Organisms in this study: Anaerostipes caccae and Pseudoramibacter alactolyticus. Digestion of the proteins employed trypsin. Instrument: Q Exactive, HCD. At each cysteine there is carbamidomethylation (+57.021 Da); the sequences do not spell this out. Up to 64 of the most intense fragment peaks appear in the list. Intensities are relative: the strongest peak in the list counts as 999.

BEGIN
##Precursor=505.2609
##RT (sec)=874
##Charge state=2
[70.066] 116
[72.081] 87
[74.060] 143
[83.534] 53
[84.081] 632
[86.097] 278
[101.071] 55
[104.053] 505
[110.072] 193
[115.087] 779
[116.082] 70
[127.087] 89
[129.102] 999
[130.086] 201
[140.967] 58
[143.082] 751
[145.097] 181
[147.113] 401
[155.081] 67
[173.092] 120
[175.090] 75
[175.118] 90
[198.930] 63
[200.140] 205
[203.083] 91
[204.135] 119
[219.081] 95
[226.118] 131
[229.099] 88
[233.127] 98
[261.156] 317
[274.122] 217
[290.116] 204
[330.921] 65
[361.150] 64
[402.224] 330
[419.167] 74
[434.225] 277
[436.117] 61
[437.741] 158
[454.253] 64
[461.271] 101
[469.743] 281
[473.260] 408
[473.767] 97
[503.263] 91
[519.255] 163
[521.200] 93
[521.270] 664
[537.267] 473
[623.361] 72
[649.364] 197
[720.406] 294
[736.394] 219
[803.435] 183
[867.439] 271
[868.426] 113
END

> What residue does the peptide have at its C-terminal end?
The residue is lysine (K).

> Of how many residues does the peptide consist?
10 residues in total.

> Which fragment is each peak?
y1 +K (147.113), y2 +G (204.135), y3 +G (261.156), y5 +PY (521.270), y6 +K (649.364), y7 +A (720.406), y8 +M[Oxidation] (867.439), y8^2 (434.225), y9^2 +A (469.743), b2 +AA (143.082), b3 +M[Oxidation] (290.116), b4 +A (361.150), y1-H2O (129.102), y1-NH3 (130.086), y8-CH4SO (803.435), y8-CH4SO^2 (402.224), y9-CH4SO^2 (437.741), b3-CH4SO (226.118), a2 (115.087), p-CH4SO^2 (473.260), internal AK (200.140), internal AM[Oxidation] (219.081), imm(P) (70.066), imm(K-NH3) (84.081), imm(M) (104.053)

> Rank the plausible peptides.
AAM[Oxidation]AKPYGGK
Chance of being right: 99%

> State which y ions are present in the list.
y1, y2, y3, y5, y6, y7, y8 and y9.